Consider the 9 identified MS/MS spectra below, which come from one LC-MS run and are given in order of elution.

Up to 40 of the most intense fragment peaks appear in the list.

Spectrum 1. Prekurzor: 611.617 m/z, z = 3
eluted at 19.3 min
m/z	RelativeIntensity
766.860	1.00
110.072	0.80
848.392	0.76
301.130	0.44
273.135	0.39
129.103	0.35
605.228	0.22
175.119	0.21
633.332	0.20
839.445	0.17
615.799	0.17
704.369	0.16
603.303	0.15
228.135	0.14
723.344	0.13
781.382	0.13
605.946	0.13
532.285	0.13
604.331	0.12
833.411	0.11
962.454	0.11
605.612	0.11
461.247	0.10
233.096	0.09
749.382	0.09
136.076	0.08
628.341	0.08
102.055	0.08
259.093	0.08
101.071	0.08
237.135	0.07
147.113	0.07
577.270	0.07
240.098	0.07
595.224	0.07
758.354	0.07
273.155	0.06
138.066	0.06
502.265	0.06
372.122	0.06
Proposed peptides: {"HYSSQPC[Carbamidomethyl]EVSRPTER": "90%"}
Assigned peaks:
imm. Q	101.071
imm. E	102.055
imm. H	110.072
imm. Y	136.076
y1	175.119
a2	273.135
b2	301.130
y4	502.265
precursor-18^3+	605.612
precursor-17^3+	605.946
y10^2+	615.799
y12^2+	723.344
y13-17^2+	758.354
y13^2+	766.860
y14^2+	848.392

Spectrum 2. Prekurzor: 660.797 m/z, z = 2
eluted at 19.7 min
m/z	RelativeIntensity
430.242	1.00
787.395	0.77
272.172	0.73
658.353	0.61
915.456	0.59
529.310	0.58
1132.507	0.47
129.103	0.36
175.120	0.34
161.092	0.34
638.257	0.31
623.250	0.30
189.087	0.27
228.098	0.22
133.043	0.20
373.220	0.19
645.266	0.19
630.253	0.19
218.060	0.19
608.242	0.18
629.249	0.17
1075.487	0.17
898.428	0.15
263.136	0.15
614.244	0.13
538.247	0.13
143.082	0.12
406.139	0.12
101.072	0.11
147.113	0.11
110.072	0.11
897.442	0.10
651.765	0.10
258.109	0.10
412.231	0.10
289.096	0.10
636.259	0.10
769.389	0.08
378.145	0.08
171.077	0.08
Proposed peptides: {"TSGC[Carbamidomethyl]QEEVGTPR": "99%"}
Assigned peaks:
imm. Q	101.072
imm. C(cam)	133.043
a2	161.092
b2-18	171.077
y1	175.120
b2	189.087
internal GC[Carbamidomethyl]	218.060
b3-18	228.098
internal QE	258.109
y2	272.172
internal C[Carbamidomethyl]Q	289.096
y3	373.220
a4	378.145
b4	406.139
y4-18	412.231
y4	430.242
y5	529.310
y9^2+	538.247
y6	658.353
y7-18	769.389
y7	787.395
y8-18	897.442
y8-17	898.428
y8	915.456
y9	1075.487
y10	1132.507

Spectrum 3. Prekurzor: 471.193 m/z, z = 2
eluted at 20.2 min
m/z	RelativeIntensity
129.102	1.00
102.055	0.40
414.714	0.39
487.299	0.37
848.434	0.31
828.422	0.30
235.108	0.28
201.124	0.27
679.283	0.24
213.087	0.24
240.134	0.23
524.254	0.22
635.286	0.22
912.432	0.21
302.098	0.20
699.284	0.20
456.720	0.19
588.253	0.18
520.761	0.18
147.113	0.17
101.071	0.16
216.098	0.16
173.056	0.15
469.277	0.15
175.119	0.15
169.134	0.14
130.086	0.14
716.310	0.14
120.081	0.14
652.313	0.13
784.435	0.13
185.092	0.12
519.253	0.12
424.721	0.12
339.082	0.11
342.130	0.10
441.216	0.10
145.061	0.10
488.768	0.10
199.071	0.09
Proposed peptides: {"DFC[Carbamidomethyl]DTQR": "90%"}
Assigned peaks:
imm. Q	101.071
imm. F	120.081
y1	175.119
a2	235.108
y4	519.253
y5	679.283
Apparently also in the isolation window: NEEKPVQM[Oxidation]M[Oxidation]FK/3 at m/z 471.56, with y1 147.113, y3 441.216, y4 588.253, y5 716.310, y7 912.432

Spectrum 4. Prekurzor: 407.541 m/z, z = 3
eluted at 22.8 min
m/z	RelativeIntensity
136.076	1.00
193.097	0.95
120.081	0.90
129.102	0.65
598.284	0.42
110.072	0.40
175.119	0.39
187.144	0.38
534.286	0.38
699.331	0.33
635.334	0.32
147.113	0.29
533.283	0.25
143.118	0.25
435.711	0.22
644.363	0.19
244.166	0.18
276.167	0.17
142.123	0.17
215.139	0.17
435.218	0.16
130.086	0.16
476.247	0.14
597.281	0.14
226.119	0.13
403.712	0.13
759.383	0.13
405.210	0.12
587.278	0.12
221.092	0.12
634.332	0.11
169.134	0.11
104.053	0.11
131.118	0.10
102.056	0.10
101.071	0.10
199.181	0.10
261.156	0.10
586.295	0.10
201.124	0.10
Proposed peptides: {"GYIQM[Oxidation]THLNK": "90%"}
Assigned peaks:
imm. Q	101.071
imm. M	104.053
imm. H	110.072
y1-18	129.102
y1-17	130.086
imm. Y	136.076
y1	147.113
a2	193.097
b2	221.092
y2	261.156
internal YIQ	405.210
y7-18^2+	435.218
y7-17^2+	435.711
y6	759.383

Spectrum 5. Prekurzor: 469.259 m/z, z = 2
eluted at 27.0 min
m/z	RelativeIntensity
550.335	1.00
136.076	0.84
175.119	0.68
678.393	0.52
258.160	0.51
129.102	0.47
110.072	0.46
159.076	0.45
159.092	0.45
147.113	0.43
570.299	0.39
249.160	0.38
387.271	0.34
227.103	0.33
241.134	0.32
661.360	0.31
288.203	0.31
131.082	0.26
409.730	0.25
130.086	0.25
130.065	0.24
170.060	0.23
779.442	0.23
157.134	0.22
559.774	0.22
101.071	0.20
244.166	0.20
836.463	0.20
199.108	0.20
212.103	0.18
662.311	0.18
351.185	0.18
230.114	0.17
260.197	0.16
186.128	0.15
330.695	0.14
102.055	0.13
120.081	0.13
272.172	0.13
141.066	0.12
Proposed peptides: {"TGTQYVLR": "99%"}
Assigned peaks:
imm. Q	101.071
a2	131.082
imm. Y	136.076
b2-18	141.066
b2	159.076
y1	175.119
internal TQ-18	212.103
internal TQ	230.114
y2	288.203
y3	387.271
y7-18^2+	409.730
y4	550.335
y5-17	661.360
y5	678.393
y6	779.442
y7	836.463

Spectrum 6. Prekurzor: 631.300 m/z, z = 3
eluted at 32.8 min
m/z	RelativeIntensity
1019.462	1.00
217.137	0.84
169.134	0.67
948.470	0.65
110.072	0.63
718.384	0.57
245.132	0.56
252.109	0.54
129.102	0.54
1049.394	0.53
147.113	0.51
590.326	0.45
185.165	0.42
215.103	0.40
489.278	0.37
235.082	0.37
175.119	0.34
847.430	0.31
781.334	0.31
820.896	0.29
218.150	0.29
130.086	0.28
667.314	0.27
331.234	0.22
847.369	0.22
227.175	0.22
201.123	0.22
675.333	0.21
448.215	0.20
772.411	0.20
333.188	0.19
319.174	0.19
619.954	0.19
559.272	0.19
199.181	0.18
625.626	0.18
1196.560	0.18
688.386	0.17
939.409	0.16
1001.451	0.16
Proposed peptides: {"NHGLHHC[Carbamidomethyl]NSFLEDLAK": "90%"}
Assigned peaks:
imm. H	110.072
y1-18	129.102
y1-17	130.086
y1	147.113
y2-17	201.123
y2	218.150
b2-17	235.082
b2	252.109
y3	331.234
b5	559.272
precursor-17^3+	625.626
y11^2+	667.314
y6	688.386
b13^2+	781.334
y14^2+	820.896
y10	1196.560

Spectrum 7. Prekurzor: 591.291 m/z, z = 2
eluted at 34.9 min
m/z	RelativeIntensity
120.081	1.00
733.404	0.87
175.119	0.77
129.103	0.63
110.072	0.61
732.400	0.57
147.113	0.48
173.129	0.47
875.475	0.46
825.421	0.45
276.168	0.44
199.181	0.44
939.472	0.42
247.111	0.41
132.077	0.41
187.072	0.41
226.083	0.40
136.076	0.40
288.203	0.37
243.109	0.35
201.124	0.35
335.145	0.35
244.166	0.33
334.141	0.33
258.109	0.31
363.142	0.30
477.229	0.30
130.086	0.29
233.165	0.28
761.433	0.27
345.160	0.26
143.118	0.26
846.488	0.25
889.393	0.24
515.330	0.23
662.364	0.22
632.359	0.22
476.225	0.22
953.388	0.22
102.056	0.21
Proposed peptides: {"NQNYM[Oxidation]NILR": "99%"}
Assigned peaks:
imm. Y	136.076
y1	175.119
b2-17	226.083
b2	243.109
y2	288.203
y4	515.330
y5	662.364
y6-64	761.433
y6	825.421
y7-64	875.475
y7	939.472

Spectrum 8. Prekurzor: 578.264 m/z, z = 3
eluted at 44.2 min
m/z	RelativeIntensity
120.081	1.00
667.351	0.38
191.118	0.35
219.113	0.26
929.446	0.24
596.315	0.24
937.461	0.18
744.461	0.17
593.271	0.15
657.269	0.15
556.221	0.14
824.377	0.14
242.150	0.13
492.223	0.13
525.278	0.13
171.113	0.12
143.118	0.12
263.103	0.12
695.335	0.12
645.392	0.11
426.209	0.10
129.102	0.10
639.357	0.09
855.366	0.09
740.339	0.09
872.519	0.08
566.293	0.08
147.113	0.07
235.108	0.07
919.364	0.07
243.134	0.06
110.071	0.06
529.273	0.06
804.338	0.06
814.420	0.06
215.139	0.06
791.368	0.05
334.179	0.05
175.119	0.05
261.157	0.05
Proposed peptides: {"GRPDVAAFDFTSM[Oxidation]M[Oxidation]R": "99%"}
Assigned peaks:
imm. F	120.081
internal VA-28	143.118
internal VA	171.113
y1	175.119
internal FD-28	235.108
internal VAA	242.150
internal FD	263.103
b7^2+	334.179
b4	426.209
y4-64	492.223
b5	525.278
y4	556.221
y5-64	593.271
b6	596.315
a7	639.357
y5	657.269
b7	667.351
y6-64	740.339
y6	804.338
b8	814.420
y7-64	855.366
y7	919.364
b9	929.446
Apparently also in the isolation window: AFLEEGFTNK/2 at m/z 578.29, with y1 147.113, b2 219.113, y2 261.157, y5 566.293, y6 695.335, y7 824.377, y8 937.461

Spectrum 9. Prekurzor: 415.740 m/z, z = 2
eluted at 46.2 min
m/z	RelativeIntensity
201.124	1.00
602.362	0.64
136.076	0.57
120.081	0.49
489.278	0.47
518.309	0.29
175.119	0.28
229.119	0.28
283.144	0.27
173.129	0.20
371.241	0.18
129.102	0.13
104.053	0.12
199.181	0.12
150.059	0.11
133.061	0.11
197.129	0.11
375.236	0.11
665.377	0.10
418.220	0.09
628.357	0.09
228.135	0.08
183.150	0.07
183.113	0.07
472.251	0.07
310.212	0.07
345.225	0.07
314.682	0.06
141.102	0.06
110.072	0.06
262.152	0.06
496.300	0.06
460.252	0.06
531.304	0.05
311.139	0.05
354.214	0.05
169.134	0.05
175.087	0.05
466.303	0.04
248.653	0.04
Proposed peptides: {"DLLNLSR": "98%"}
Assigned peaks:
y1	175.119
a2	201.124
internal LN	228.135
b2	229.119
y2	262.152
y3	375.236
y4-17	472.251
y4	489.278
y5	602.362

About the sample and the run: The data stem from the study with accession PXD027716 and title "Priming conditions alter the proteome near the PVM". The specimen is from Mus musculus. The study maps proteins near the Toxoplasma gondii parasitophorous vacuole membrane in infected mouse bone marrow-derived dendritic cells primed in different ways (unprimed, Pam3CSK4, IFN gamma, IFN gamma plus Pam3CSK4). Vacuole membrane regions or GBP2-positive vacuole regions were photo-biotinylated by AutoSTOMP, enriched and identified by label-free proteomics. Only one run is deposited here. Experimental condition: strain: T. gondii ME49 expressing GFP and luciferase; material: bone marrow-derived dendritic cells; treatment: Toxoplasma gondii infection; time: 2 h post-infection. Proteins were proteolysed with trypsin. The instrument was Q Exactive HF, and the fragmentation method was HCD.